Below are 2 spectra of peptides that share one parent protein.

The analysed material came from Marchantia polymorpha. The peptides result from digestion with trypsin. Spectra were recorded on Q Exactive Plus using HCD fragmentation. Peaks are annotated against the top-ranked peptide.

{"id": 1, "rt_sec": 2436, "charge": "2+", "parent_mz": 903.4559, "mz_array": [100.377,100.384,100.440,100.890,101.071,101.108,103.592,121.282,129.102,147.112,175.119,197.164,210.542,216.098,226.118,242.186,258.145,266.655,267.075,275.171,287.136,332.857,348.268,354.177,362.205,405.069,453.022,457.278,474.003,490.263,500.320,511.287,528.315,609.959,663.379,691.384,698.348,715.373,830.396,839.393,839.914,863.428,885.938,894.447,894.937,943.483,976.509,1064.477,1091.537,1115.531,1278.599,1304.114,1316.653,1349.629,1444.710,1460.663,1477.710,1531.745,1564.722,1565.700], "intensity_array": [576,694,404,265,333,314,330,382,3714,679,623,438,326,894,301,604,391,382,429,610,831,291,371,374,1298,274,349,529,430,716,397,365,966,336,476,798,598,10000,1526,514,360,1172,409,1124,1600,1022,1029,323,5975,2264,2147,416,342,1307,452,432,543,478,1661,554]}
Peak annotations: 147.112 y1 +K | 275.171 y2 +Q | 362.205 y3 +S | 490.263 y4 +Q | 715.373 y6 +PQ | 830.396 y7 +D | 943.483 y8 +I | 1115.531 y10 +GD | 1278.599 y11 +Y | 1349.629 y12 +A | 1477.710 y13 +Q | 1564.722 y14 +S | 242.186 b2 +KI | 457.278 b4 +SQ | 528.315 b5 +A | 691.384 b6 +Y | 863.428 b8 +GD | 976.509 b9 +I | 1091.537 b10 +D | 1316.653 b12 +PQ | 1444.710 b13 +Q | 1531.745 b14 +S | 129.102 y1-18 | 258.145 y2-17 | 698.348 y6-17 | 1460.663 y13-17 | 511.287 b5-17 | 101.108 a1 | 500.320 a5 | 663.379 a6 | 894.447 precursor-18^2 | 894.937 precursor-17^2 | 216.098 int(SQ) | 226.118 int(PQ) | 287.136 int(SQA) | 354.177 int(PQQ) | 101.071 imm. Q
Peptide call: KISQAYGDIDPQQSQK, very high, 99%

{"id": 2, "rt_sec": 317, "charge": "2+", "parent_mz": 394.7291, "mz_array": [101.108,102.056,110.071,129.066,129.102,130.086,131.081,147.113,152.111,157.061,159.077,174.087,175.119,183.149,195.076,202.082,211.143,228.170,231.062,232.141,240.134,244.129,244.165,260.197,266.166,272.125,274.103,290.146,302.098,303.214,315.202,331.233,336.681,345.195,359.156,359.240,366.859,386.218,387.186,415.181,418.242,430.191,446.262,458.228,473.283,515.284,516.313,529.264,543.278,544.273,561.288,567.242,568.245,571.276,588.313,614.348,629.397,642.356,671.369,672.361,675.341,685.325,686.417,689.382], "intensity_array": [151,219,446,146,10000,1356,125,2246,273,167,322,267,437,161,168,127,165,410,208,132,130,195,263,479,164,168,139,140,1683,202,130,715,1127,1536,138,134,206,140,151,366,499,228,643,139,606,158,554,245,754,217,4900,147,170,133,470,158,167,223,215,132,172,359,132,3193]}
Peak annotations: 147.113 y1 +K | 260.197 y2 +L | 331.233 y3 +A | 446.262 y4 +D | 561.288 y5 +D | 689.382 y6 +K | 345.195 y6^2 | 228.170 b2 +VK | 458.228 b4 +DD | 529.264 b5 +A | 129.102 y1-18 | 130.086 y1-17 | 543.278 y5-18 | 671.369 y6-18 | 672.361 y6-17 | 336.681 y6-17^2 | 211.143 b2-17 | 315.202 a3 | 386.218 precursor-17^2 | 231.062 int(DD) | 244.129 int(KD) | 302.098 int(DDA) | 359.156 int(KDD) | 415.181 int(DDAL) | 430.191 int(KDDA) | 101.108 imm. K
Peptide call: VKDDALK, very high, 99%

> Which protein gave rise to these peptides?
RNA helicase (AXG93_1130s1780, A0A176VG96).